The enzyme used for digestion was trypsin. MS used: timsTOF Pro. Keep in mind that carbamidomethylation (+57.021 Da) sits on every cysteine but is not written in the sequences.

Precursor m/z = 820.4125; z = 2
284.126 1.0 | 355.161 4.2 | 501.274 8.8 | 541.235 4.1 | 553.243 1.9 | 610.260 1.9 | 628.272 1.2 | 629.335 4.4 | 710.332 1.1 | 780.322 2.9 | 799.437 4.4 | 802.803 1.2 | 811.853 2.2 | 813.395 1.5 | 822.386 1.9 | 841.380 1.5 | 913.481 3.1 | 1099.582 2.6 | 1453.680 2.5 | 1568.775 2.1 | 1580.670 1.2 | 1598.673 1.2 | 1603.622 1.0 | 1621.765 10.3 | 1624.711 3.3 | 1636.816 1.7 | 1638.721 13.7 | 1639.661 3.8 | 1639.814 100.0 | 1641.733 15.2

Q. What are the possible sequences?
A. APADWSVNGIQPAGTR (0.99)

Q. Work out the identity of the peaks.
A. prec at 1639.814, y5 at 501.274, y6 at 629.335, y8 at 799.437, b4 at 355.161, b5 at 541.235, y9 at 913.481, y11 at 1099.582, y15 at 1568.775, b6-H2O at 610.260, b8 at 841.380, b6 at 628.272